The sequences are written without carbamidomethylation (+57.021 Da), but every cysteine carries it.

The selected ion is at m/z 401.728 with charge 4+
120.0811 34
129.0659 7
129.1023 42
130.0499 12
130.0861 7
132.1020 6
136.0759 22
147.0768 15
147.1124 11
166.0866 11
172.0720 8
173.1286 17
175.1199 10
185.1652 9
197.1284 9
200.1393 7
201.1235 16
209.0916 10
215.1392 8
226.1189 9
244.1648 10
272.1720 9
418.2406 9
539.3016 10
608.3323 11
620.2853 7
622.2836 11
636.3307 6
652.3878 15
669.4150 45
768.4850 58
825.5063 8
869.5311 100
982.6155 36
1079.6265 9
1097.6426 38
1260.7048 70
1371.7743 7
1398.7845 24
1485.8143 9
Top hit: TNKYDLTVLQRPR - 99%
Modified residues: none; Formula: C70H118N22O21; Monoisotopic mass: 1602.8842 Da; Explained intensity: 66%; Cleavages seen: 8 of 12; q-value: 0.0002; Precursor neutral mass: 1602.883 Da; Order not shown by the fragments: T1-K3, L9-R11
Identified fragments: 175.1199: y1 | 272.1720: y2 | 669.4150: y5 | 768.4850: y6 | 869.5311: y7 | 982.6155: y8 | 1097.6426: y9 | 1260.7048: y10 | 622.2836: b5 | 539.3016: y4-NH3 | 652.3878: y5-NH3 | 1079.6265: y9-H2O | 1371.7743: y11-NH3 | 1485.8143: y12-NH3 | 173.1286: int. TV-CO | 197.1284: int. LT-H2O | 201.1235: int. TV | 215.1392: int. LT | 136.0759: imm Y

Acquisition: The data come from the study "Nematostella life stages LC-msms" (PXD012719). The sample was sourced from Nematostella vectensis. Cleaved with trypsin. The mass spectrometer was Q Exactive. Charge deconvolution was applied to those fragments whose charge was readable.